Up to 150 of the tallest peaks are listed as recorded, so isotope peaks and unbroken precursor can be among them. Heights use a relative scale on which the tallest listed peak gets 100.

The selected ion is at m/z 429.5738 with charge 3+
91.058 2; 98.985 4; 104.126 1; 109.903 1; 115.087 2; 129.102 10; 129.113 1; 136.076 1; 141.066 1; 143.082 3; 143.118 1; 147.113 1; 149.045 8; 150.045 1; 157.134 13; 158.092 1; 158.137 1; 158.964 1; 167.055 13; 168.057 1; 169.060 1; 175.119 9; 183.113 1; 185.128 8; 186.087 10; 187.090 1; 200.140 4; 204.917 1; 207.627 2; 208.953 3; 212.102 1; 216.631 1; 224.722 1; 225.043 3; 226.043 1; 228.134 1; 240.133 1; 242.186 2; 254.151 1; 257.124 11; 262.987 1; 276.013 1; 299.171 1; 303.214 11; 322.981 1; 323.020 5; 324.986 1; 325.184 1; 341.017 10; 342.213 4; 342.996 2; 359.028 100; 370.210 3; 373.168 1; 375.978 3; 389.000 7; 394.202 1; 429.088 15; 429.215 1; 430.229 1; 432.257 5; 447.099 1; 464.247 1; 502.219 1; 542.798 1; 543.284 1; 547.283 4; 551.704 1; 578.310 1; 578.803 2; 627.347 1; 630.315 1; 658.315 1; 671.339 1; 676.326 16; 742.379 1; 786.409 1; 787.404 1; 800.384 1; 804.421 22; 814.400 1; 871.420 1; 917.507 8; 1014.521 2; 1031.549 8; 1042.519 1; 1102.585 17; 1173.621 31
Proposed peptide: IAANIKEDEKR (confident, 99%)
PTMs: none
Chemical formula: C54H95N17O19
Mass error: +0.4 ppm
Matched intensity: 50%
Bonds covered: 10 of 10
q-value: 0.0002
Residues the ladder does not order: none
Peak labels: 115.087 int AA-CO, 129.113 R immonium, 143.082 int AA, 157.134 a2, 158.092 y1-NH3, 158.137 a2 iso1, 175.119 y1, 185.128 b2, 186.087 int AN, 187.090 int AN iso1, 200.140 int NI-CO, 207.627 y3-H2O++, 216.631 y3++, 228.134 int NI, 242.186 int IK, 257.124 int AAN, 299.171 int ANI, 303.214 y2, 342.213 a4, 370.210 b4, 394.202 y6-NH3++, 432.257 y3, 543.284 y9-NH3++, 547.283 y4, 578.310 y10-H2O++, 578.803 y10-NH3++, 658.315 y5-H2O, 676.326 y5, 786.409 y6-H2O, 804.421 y6, 917.507 y7, 1014.521 y8-NH3, 1031.549 y8, 1102.585 y9, 1173.621 y10

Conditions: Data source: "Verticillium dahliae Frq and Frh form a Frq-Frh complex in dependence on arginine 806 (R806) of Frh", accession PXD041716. organism=Verticillium dahliae JR2. Conditions of this sample: strain: JR2; material: mycelium; medium: simulated xylem medium; time: 2 days; extract: GFP pull-down eluate. The proteins had been digested by trypsin. The mass spectrometer was Q Exactive HF. The peak lists were processed by MaxQuant, which moves fragments of known charge to their 1+ m/z.